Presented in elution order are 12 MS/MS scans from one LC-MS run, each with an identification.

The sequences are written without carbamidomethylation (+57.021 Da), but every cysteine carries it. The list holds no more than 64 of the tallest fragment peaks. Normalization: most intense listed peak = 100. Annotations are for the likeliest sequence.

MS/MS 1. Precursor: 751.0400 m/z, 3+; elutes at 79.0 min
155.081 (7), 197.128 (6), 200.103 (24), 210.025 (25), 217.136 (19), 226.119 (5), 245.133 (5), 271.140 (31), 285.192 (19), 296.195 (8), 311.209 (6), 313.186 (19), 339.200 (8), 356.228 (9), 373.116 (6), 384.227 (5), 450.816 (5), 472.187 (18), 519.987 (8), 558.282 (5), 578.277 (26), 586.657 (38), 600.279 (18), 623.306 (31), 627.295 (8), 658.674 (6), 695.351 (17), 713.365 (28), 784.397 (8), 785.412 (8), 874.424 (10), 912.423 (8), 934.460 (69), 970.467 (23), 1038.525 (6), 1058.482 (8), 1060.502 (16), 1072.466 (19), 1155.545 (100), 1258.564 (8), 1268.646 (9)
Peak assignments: 155.081: internal-GP, 200.103: b3, 226.119: internal-PQ, 285.192: a4, 313.186: b4, 356.228: a5, 373.116: internal-PCD, 384.227: b5, 472.187: internal-PCDV, 578.277: y11(2+), 600.279: y6-H2O, 623.306: b7-H2O, 713.365: internal-PCDVKL, 934.460: y17(2+), 1058.482: y10, 1155.545: y11, 1268.646: y12
Top hit: AGAIAPCDVKLPPQNTGMGPEK (90%)
Modifications: only the fixed ones
Elemental formula: C96H159N27O31S2
Error: -6.9 ppm
Intensity explained: 57%
Organism: Caenorhabditis elegans
Stretches of unproven order: A1-A3, P6-K10, P13-K22

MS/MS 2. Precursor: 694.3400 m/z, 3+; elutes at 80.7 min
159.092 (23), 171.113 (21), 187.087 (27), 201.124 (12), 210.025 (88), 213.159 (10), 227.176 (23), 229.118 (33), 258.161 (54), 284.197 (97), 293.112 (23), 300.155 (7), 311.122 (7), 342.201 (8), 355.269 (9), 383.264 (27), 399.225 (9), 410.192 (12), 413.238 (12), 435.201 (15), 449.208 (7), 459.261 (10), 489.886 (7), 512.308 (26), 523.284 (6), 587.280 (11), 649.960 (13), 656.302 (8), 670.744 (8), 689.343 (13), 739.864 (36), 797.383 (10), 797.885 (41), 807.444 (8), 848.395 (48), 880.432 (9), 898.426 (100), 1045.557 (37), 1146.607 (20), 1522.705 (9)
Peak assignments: 159.092: Imm-W, 258.161: a2, 435.201: y3, 523.284: y8(2+), 689.343: y11(2+), 739.864: y12(2+), 797.383: y13(2+), 898.426: y15(2+), 1045.557: y8, 1146.607: y9
Top hit: VWTTDTCATPRPFICQK (90%)
Modifications: only the fixed ones
Elemental formula: C91H141N25O27S2
Error: +5.4 ppm
Intensity explained: 33%
Organism: Caenorhabditis elegans
Stretches of unproven order: V1-W2, C7-A8, P10-I14, C15-K17

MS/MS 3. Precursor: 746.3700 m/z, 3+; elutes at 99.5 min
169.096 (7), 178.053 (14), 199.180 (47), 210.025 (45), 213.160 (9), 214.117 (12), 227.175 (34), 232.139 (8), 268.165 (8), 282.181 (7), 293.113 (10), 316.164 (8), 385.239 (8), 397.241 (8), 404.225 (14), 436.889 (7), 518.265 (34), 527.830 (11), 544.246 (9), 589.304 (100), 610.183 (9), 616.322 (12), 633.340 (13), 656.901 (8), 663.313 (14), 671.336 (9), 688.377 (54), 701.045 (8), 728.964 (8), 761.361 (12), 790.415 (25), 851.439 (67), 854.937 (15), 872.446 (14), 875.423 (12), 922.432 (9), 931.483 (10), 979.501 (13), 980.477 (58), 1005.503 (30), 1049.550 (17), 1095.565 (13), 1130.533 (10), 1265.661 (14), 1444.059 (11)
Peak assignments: 232.139: y2, 293.113: internal-YE, 316.164: y3-NH3, 404.225: y4, 518.265: y5, 589.304: y6, 671.336: y7-NH3, 688.377: y7, 761.361: y14(2+), 851.439: y8, 931.483: b9, 980.477: y9
Top hit: LFKTEPSGAYYEYVANATGR (90%)
Modifications: none
Elemental formula: C102H149N25O32
Error: +3.6 ppm
Intensity explained: 44%
Organism: Caenorhabditis elegans
Stretches of unproven order: L1-P6, S7-A9, A17-T18, G19-R20

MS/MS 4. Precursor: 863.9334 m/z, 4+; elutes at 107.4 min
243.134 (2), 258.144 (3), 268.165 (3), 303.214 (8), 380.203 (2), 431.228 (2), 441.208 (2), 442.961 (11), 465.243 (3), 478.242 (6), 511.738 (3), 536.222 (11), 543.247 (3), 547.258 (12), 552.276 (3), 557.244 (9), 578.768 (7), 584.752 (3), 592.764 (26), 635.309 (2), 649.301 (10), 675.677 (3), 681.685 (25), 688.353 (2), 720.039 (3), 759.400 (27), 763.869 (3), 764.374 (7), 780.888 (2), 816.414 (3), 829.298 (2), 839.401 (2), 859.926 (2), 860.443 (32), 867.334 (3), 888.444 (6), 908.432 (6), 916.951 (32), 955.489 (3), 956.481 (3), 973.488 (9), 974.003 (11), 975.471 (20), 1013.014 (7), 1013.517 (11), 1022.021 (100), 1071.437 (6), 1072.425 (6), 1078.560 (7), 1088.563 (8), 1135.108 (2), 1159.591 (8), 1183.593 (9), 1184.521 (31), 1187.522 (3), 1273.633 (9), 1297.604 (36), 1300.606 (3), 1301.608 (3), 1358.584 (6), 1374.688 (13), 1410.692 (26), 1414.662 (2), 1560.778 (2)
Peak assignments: 243.134: internal-IE, 258.144: internal-EK, 268.165: internal-PIG, 303.214: y2, 380.203: y6(2+), 557.244: b10(2+), 592.764: b11(2+), 649.301: b12(2+), 681.685: y20(3+), 759.400: y6, 780.888: y14(2+), 839.401: b8, 859.926: y16(2+), 860.443: y7, 888.444: y17(2+), 908.432: y18-NH3(2+), 916.951: y18(2+), 973.488: y19(2+), 975.471: y8, 1013.014: y20-H2O(2+), 1013.517: y20-NH3(2+), 1022.021: y20(2+), 1078.560: y21(2+), 1088.563: y9, 1135.108: y22(2+), 1159.591: y10, 1184.521: b11, 1273.633: y11, 1297.604: b12, 1374.688: y12, 1410.692: b13, 1560.778: y14
Top hit: IIEGAMSHNCAIIPIGGGTSVTNALDTPETEKR (99%)
Modifications: only the fixed ones
Elemental formula: C145H242N42O51S2
Error: -0.9 ppm
Intensity explained: 76%
Organism: Caenorhabditis elegans
Stretches of unproven order: I1-H8, N9-C10, G18-T19, S20-V21, P28-E31, K32-R33

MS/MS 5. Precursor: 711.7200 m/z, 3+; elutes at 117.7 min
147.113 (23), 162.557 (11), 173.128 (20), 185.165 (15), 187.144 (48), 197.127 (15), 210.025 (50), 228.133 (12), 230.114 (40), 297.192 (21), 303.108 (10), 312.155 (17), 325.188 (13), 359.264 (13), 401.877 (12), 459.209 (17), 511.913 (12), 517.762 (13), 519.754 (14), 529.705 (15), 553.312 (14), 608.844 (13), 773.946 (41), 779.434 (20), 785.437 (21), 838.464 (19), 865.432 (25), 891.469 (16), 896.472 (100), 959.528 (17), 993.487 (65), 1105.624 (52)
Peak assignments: 147.113: y1, 230.114: b3, 325.188: b4-H2O, 359.264: y3, 459.209: internal-TIDE, 553.312: y10(2+), 773.946: y14(2+), 838.464: y15(2+), 1105.624: y10
Top hit: GATIDETIVQPFKTSADVLK (90%)
Modifications: none
Elemental formula: C95H157N23O32
Error: +0.8 ppm
Intensity explained: 29%
Organism: Caenorhabditis elegans
Stretches of unproven order: G1-T3, I4-D5, T7-Q10, P11-D17, V18-L19

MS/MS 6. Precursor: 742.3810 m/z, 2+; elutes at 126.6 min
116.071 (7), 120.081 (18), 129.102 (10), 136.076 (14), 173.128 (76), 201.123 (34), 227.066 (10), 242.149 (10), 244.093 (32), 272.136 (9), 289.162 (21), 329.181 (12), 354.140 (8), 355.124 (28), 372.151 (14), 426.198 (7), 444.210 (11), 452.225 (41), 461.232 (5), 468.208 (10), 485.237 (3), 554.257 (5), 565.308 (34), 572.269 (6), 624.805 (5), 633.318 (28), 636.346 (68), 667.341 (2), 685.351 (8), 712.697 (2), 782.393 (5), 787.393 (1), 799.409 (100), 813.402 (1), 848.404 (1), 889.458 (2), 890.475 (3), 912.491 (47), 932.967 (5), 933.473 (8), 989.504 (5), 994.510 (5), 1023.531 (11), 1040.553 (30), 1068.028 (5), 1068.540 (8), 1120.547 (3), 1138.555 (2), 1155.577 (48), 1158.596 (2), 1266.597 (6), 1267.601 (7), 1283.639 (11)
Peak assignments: 136.076: Imm-Y, 173.128: a2, 201.123: b2, 242.149: internal-LQ, 244.093: internal-QD, 272.136: y2-NH3, 289.162: y2, 329.181: b3, 372.151: internal-QDQ, 426.198: b4-H2O, 444.210: b4, 452.225: y3, 485.237: internal-LQDQ, 554.257: b5-H2O, 565.308: y4, 572.269: b5, 633.318: y10-H2O(2+), 636.346: y5, 667.341: b6-H2O, 685.351: b6, 799.409: y6, 912.491: y7, 1023.531: y8-NH3, 1040.553: y8, 1138.555: y9-NH3, 1155.577: y9, 1283.639: y10
Top hit: SLQDQLYALYNR (99%)
Modifications: none
Elemental formula: C66H102N18O21
Error: +0.5 ppm
Intensity explained: 80%
Organism: Caenorhabditis elegans
Stretches of unproven order: S1-L2, N11-R12

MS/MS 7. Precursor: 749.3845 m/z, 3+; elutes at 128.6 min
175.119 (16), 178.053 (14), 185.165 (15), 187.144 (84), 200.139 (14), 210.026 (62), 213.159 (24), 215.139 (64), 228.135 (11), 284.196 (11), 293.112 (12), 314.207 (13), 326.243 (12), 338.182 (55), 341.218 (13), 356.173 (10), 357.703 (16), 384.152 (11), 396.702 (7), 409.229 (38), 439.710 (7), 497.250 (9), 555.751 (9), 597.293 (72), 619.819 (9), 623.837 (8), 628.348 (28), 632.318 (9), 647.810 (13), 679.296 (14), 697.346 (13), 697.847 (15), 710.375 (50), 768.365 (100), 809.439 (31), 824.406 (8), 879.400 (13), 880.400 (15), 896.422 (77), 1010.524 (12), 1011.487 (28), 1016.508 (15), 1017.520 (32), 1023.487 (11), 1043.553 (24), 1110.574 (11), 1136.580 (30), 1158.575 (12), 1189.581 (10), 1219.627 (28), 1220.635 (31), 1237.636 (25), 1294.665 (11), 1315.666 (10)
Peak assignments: 175.119: y1, 185.165: internal-LV-CO, 187.144: a2, 213.159: internal-LV, 215.139: b2, 284.196: internal-LVA, 293.112: internal-EY, 314.207: b3, 338.182: y2, 341.218: internal-VAIG, 356.173: y5(2+), 439.710: y7-H2O(2+), 768.365: y6, 879.400: y7-NH3, 896.422: y7, 1016.508: y18(2+), 1136.580: b11, 1219.627: b12-H2O, 1220.635: b12-H2O M+1, 1237.636: b12
Top hit: TLVAIGTHDLDTIQGPFEYR (90%)
Modifications: none
Elemental formula: C101H156N26O32
Error: -2.8 ppm
Intensity explained: 50%
Organism: Caenorhabditis elegans
Stretches of unproven order: T1-L2, A4-D11, P16-E18

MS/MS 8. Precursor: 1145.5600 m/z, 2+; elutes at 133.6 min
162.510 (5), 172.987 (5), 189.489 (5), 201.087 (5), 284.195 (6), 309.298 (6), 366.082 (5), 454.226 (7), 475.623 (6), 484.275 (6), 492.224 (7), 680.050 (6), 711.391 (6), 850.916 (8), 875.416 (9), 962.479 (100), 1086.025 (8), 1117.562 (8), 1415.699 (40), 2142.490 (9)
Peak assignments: 201.087: internal-EA, 284.195: b3, 454.226: internal-DPQL, 484.275: b5, 492.224: y4, 875.416: b8, 962.479: y8, 1415.699: y12
Top hit: AIVEAEFDPQLDPPLYNACK (90%)
Modifications: only the fixed ones
Elemental formula: C103H156N24O33S
Error: +2.9 ppm
Intensity explained: 70%
Organism: Caenorhabditis elegans
Stretches of unproven order: A1-V3, E4-A5, E6-D8, P9-D12, P13-Y16, N17-K20

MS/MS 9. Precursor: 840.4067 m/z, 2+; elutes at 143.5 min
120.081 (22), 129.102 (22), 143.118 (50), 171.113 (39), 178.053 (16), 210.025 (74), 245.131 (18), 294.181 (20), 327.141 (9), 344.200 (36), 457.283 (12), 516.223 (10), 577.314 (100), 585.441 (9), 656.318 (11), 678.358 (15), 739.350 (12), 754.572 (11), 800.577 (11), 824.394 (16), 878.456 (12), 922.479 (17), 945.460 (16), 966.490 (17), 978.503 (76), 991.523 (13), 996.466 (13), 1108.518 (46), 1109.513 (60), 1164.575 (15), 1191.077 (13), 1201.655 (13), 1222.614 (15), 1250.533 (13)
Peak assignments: 120.081: Imm-F, 129.102: y1-H2O, 143.118: a2, 171.113: b2, 294.181: y2, 516.223: b5, 577.314: y4, 678.358: y5, 978.503: y8, 1164.575: y9
Top hit: GIEDTWTQATPWFK (90%)
Modifications: none
Elemental formula: C79H110N18O23
Error: -0.2 ppm
Intensity explained: 43%
Organism: Caenorhabditis elegans
Stretches of unproven order: G1-I2, E3-T5, T7-A9, P11-W12, F13-K14

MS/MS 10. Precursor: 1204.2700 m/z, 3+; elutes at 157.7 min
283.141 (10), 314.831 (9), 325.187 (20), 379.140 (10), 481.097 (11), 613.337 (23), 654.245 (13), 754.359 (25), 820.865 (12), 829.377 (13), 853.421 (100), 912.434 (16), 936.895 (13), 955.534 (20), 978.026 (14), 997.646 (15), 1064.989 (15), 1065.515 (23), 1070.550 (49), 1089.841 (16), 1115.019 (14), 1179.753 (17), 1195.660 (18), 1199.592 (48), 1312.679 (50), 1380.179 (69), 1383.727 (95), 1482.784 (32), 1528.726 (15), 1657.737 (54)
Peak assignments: 325.187: internal-PVQ, 613.337: y5, 754.359: b7, 820.865: b15-NH3(2+), 829.377: b15(2+), 853.421: b8, 955.534: y9, 1064.989: b19(2+), 1070.550: y10, 1199.592: y11, 1312.679: y12, 1383.727: y13, 1482.784: y14, 1528.726: b14, 1657.737: b15
Top hit: PAETAFHVPSDFTQEPVQFVALEDTGAILTHSR (90%)
Modifications: none
Elemental formula: C162H244N42O52
Error: +3.9 ppm
Intensity explained: 68%
Organism: Caenorhabditis elegans
Stretches of unproven order: P1-H7, P9-Q14, P16-F19, T25-I28, L29-R33

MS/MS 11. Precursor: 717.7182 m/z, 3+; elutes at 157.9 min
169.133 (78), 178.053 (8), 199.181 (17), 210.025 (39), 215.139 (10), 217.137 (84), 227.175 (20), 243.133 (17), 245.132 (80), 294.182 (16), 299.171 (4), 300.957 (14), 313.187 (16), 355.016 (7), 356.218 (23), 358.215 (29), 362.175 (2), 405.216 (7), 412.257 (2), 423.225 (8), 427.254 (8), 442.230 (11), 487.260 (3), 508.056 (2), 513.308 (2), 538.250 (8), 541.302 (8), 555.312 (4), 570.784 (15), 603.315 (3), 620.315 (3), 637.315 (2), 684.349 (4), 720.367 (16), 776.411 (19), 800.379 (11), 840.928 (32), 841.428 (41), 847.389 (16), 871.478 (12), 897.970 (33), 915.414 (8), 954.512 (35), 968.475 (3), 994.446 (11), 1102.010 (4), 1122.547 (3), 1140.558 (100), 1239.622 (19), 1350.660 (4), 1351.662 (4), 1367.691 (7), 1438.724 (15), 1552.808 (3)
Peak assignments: 199.181: internal-LL-CO, 215.139: internal-LE-CO, 217.137: a2, 227.175: internal-LL, 243.133: internal-LE, 245.132: b2, 294.182: y2, 299.171: internal-AQV, 313.187: internal-IAQ, 356.218: internal-LLE, 358.215: b3, 405.216: y3-H2O, 412.257: internal-IAQV, 423.225: y3, 427.254: internal-LEIA, 442.230: internal-EIAQ, 487.260: internal-MLLE, 538.250: y4, 570.784: y9(2+), 603.315: internal-PKDYV, 620.315: y10(2+), 637.315: y5, 684.349: y11(2+), 776.411: y13(2+), 800.379: y6, 840.928: y14(2+), 841.428: y14(2+) M+1, 915.414: y7, 1122.547: y9-H2O, 1140.558: y9, 1239.622: y10, 1350.660: y11-NH3, 1351.662: y11-NH3 M+1, 1367.691: y11, 1438.724: y12
Top hit: LMLLEIAQVPKDYVDEFK (99%)
Modifications: none
Elemental formula: C100H159N21O29S
Error: -0.3 ppm
Intensity explained: 69%
Organism: Caenorhabditis elegans
Stretches of unproven order: L1-M2, P10-K11, F17-K18

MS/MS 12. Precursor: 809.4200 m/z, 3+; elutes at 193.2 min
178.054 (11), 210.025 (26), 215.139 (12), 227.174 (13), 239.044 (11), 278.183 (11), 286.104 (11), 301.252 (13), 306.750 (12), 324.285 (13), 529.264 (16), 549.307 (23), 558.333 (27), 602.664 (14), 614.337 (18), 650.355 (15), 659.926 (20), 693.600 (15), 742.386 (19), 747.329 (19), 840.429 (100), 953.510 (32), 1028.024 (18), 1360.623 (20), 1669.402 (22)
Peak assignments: 215.139: b2, 549.307: y5, 840.429: y7, 953.510: y8
Top hit: ITWNVIKDSMGDLIYQLSAMK (90%)
Modifications: none
Elemental formula: C109H176N26O32S2
Error: -0.2 ppm
Intensity explained: 33%
Organism: Caenorhabditis elegans
Stretches of unproven order: I1-T2, W3-L13, Y15-Q16, L17-K21

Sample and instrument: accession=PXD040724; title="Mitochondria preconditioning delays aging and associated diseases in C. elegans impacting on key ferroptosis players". The sample derives from Caenorhabditis elegans. The study asks whether mild iron depletion, through frataxin silencing or the iron chelator bipyridine, protects C. elegans against hypoxia-, age- and proteotoxicity-induced neuromuscular decline, possibly by counteracting ferroptosis. Proteomics of worm lysates was used to examine the mechanism. Sample conditions: material: whole worms; extract: tryptic digest of worm lysate. Peptides were produced with trypsin as the protease. Run on Q Exactive.